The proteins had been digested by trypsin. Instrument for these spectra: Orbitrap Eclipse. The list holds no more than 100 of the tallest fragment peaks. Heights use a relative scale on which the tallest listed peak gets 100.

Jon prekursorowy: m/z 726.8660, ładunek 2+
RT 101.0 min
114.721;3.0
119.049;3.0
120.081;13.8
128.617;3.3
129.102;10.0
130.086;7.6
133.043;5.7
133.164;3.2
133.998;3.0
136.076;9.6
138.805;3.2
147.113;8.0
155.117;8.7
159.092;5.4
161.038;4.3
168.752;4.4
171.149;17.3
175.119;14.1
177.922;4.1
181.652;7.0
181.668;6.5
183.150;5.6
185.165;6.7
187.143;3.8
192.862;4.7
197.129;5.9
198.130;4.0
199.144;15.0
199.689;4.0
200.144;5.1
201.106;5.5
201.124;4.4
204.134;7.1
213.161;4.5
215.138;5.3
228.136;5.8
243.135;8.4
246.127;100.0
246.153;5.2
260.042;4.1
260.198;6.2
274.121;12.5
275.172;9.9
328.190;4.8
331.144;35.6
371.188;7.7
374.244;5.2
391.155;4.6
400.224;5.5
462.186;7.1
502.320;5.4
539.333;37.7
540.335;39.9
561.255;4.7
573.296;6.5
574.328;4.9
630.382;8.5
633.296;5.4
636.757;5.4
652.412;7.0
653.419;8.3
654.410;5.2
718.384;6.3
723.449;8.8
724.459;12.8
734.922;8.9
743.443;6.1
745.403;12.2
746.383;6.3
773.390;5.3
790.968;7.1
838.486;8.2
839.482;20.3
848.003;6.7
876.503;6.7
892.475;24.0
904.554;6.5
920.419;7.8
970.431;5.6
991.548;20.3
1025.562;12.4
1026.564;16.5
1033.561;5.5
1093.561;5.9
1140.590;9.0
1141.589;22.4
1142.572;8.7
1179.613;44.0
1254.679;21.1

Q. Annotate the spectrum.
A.
| m/z | ion |
|---|---|
| 246.127 | a2 |
| 1179.613 | y10 |
| 331.144 | b3 |
| 892.475 | y7 |
| 991.548 | y8 |
| 120.081 | imm(F) |
| 274.121 | b2 |
| 745.403 | y6 |
| 129.102 | y1-H2O |
| 630.382 | y5 |
| 147.113 | y1 |
| 130.086 | y1-NH3 |
| 462.186 | b4 |
| 260.198 | y2 |
| 133.043 | a1 |
| 502.320 | y4 |
| 561.255 | b5 |

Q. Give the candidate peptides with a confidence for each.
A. C[Carbamidomethyl]IGMVFDQLEIK, confident, 99%

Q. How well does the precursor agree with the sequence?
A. The calculated value is m/z 726.8649, and the resulting error is +1.5 ppm.